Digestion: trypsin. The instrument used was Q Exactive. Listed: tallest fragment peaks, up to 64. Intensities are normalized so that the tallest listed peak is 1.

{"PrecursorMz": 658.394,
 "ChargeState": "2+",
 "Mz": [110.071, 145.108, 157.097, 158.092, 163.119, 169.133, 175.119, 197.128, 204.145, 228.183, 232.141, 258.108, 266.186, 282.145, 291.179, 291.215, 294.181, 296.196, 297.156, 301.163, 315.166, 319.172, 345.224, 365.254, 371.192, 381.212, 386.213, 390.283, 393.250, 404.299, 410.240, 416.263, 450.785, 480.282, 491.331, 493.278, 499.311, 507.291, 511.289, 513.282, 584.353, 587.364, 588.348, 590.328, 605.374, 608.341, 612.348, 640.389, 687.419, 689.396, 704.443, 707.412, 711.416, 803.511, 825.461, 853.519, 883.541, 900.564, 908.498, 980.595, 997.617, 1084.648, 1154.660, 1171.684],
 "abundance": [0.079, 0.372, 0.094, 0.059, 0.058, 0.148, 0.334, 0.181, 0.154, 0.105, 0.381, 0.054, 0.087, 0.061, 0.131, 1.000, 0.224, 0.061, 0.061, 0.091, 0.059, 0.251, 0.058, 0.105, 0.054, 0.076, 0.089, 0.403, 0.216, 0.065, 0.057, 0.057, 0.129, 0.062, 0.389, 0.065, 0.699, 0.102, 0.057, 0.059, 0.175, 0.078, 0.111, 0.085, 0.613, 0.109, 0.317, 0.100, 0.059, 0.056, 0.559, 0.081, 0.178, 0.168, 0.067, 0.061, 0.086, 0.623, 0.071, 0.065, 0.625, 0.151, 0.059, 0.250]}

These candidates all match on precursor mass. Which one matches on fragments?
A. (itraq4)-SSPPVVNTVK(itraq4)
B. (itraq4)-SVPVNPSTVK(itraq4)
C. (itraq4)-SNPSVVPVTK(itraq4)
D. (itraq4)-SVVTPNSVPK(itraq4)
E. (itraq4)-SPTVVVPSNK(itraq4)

Answer: A ((itraq4)-SSPPVVNTVK(itraq4)). Matches among the b and y ions: 17 for A, 6 for B, 5 for C, 3 for D and 3 for E.

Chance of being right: 0.99
Fragment matches: 291.215 y1, 499.311 y8(2+), 997.617 y8, 900.564 y7, 605.374 y4, 704.443 y5, 390.283 y2, 491.331 y3, 232.141 b1, 145.108 tag ion, 612.348 b5, 319.172 b2, 294.181 internal PPV, 393.250 y6-H2O(2+), 197.128 internal PV, 711.416 b6, 584.353 a5, 803.511 y6, 204.145 a1, 1084.648 y9, 169.133 internal PV-CO, 291.179 a2, 450.785 y7(2+), 588.348 y4-NH3, 608.341 internal PPVVNT, 507.291 internal PPVVN, 301.163 b2-H2O, 883.541 y7-NH3, 587.364 y4-H2O, 381.212 internal SPPV, 908.498 b8-H2O, 825.461 b7, 980.595 y8-NH3, 297.156 internal VNT-H2O, 296.196 internal PVV, 282.145 internal SPP, 687.419 y5-NH3, 315.166 internal VNT, 513.282 b4, 511.289 internal PVVNT, 410.240 internal PVVN